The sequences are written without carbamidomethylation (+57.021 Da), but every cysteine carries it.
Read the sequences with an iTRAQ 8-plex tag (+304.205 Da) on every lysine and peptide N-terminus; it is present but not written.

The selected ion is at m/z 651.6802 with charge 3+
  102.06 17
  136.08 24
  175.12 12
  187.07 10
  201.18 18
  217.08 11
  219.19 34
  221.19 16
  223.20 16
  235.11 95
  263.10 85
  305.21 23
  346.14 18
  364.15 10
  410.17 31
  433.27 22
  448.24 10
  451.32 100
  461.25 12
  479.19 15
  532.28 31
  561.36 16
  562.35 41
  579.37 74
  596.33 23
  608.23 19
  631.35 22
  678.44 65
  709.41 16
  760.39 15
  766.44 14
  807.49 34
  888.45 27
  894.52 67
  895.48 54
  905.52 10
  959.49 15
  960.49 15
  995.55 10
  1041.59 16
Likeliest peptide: QYLGQ(+0.98)VAGAEVAANTR [99%]
Modifications: deamidation on Q5 | Elemental formula: C77[13C]7H137N24[15N]O28 | Theoretical neutral mass: 1952.0270 Da | Intensity explained: 29% | Bond coverage: 12 of 15 | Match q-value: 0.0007 | Taxon: Phaeodactylum tricornutum | Neutral mass: 1952.019 Da | Order taken from the database: G8-A9, A13-T15
Fragment annotation:
  102.06 17 "immonium E"
  136.08 24 "immonium Y"
  175.12 12 "y1"
  187.07 10 "?"
  201.18 18 "?"
  217.08 11 "?"
  219.19 34 "?"
  221.19 16 "?"
  223.20 16 "?"
  235.11 95 "?"
  263.10 85 "?"
  305.21 23 "tag ion"
  346.14 18 "?"
  364.15 10 "?"
  410.17 31 "?"
  433.27 22 "b1"
  448.24 10 "?"
  451.32 100 "?"
  461.25 12 "y4"
  479.19 15 "?"
  532.28 31 "y5"
  561.36 16 "?"
  562.35 41 "?"
  579.37 74 "?"
  596.33 23 "b2"
  608.23 19 "?"
  631.35 22 "y6"
  678.44 65 "?"
  709.41 16 "b3"
  760.39 15 "y7"
  766.44 14 "b4"
  807.49 34 "?"
  888.45 27 "y9"
  894.52 67 "?"
  895.48 54 "b5"
  905.52 10 "?"
  959.49 15 "y10"
  960.49 15 "y10 isotope"
  995.55 10 "?"
  1041.59 16 "?"

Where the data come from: organism=Phaeodactylum tricornutum. Proteolysis was carried out with trypsin. These spectra were measured on LTQ Orbitrap Velos.